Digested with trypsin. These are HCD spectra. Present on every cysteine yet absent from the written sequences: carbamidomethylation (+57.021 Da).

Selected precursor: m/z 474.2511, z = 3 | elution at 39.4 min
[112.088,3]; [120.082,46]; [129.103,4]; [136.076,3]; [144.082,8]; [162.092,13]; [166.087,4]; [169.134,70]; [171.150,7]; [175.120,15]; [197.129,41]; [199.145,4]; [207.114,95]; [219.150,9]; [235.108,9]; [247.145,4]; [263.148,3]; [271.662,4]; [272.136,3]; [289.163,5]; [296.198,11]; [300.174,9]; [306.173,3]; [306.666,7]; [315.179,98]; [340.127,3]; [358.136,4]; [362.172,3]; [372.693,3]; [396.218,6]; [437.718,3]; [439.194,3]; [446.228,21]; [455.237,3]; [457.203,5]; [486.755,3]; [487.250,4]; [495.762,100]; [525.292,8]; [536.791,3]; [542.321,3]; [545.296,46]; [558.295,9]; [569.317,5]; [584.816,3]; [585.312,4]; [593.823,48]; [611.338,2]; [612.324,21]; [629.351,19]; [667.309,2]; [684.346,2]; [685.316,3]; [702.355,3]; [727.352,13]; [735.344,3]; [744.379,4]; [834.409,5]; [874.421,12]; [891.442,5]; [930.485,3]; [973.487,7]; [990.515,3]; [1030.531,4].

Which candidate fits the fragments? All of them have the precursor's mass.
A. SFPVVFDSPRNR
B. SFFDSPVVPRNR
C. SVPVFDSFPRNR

A
Tally of matched b and y ions: 15 for A, 6 for B and 6 for C.

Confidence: near certain, 99%
Assigned peaks: 175.120 is y(1), 289.163 is y(2), 542.321 is y(4), 271.662 is y(4)++, 629.351 is y(5), 315.179 is y(5)++, 744.379 is y(6), 372.693 is y(6)++, 891.442 is y(7), 446.228 is y(7)++, 990.515 is y(8), 495.762 is y(8)++, 545.296 is y(9)++, 593.823 is y(10)++, 396.218 is y(10)+++, 235.108 is b(2), 272.136 is y(2)-NH3, 525.292 is y(4)-NH3, 263.148 is y(4)-NH3++, 611.338 is y(5)-H2O, 612.324 is y(5)-NH3, 306.173 is y(5)-H2O++, 306.666 is y(5)-NH3++, 727.352 is y(6)-NH3, 874.421 is y(7)-NH3, 437.718 is y(7)-NH3++, 973.487 is y(8)-NH3, 486.755 is y(8)-H2O++, 487.250 is y(8)-NH3++, 584.816 is y(10)-H2O++, 585.312 is y(10)-NH3++, 207.114 is a(2), 169.134 is internal-PV-CO, 171.150 is internal-VV-CO, 197.129 is internal-PV, 199.145 is internal-VV, 219.150 is internal-VF-CO, 247.145 is internal-VF, 296.198 is internal-PVV, 362.172 is internal-VFD, 455.237 is internal-SPRN, 558.295 is internal-PVVFD, 112.088 is Imm-R-NH3, 120.082 is Imm-F